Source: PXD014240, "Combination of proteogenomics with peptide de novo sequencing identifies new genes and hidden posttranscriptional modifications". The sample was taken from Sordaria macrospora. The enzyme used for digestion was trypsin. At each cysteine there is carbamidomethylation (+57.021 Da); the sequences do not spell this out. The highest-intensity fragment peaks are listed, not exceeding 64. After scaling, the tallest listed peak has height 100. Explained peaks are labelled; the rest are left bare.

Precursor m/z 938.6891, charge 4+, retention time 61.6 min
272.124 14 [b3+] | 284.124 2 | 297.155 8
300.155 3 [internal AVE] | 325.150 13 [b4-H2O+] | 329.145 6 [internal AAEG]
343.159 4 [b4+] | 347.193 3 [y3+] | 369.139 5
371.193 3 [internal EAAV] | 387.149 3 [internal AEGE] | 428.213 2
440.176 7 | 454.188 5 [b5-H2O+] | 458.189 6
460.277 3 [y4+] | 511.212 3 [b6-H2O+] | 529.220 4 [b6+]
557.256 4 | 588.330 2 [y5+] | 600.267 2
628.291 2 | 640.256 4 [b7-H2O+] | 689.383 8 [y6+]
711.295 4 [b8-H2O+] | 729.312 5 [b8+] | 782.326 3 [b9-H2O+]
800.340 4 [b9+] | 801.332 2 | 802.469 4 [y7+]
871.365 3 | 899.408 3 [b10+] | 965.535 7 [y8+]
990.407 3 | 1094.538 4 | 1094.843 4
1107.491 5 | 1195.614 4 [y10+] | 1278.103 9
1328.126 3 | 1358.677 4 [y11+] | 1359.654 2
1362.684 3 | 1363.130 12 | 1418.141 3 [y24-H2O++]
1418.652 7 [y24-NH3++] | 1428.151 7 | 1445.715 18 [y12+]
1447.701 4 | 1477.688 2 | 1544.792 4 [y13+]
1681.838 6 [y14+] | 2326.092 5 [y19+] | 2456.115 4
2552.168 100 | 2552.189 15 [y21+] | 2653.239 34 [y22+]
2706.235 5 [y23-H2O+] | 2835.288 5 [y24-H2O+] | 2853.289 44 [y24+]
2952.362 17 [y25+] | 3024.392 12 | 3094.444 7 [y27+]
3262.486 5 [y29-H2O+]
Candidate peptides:
1. EAAAEGEAAVEATPEEEEEKHVSYTEYLTQLAEK (prob. 0.99)
Calculated mass: 3750.7272 Da | Precursor error: +0.0 ppm | Matched intensity: 57% | Bonds covered: 21 of 33